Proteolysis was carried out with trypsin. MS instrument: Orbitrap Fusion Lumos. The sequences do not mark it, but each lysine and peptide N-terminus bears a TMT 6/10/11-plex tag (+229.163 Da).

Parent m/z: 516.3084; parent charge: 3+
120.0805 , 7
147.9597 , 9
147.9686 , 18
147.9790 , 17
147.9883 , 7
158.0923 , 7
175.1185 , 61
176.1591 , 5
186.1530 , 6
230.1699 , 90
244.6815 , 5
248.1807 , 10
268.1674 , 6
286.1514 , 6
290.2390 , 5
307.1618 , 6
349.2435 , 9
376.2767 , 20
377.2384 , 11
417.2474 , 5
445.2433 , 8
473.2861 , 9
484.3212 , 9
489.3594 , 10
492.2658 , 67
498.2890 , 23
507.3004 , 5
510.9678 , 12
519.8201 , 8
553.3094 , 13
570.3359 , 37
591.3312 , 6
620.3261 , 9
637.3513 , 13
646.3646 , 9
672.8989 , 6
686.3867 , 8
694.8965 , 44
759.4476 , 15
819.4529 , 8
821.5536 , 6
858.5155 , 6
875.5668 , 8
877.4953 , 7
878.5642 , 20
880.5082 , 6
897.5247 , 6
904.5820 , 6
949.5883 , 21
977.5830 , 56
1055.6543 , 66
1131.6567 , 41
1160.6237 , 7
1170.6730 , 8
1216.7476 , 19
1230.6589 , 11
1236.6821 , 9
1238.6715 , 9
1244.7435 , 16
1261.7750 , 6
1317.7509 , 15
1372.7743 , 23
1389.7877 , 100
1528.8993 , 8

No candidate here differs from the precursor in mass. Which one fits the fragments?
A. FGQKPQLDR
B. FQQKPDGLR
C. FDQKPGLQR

It is C, FDQKPGLQR. b and y ions with a match: 4 for A, 4 for B and 11 for C.

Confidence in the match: 99%
Fragment annotation: 175.1185 y1 | 473.2861 y4 | 570.3359 y5 | 1055.6543 y7 | 1170.6730 y8 | 377.2384 b1 | 492.2658 b2 | 620.3261 b3 | 977.5830 b4 | 1131.6567 b6 | 1244.7435 b7 | 158.0923 y1-NH3 | 286.1514 y2-NH3 | 553.3094 y5-NH3 | 519.8201 y7-NH3^2+ | 349.2435 a1 | 949.5883 a4 | 1216.7476 a7 | 268.1674 internal PGL | 120.0805 imm. F | 230.1699 tag ion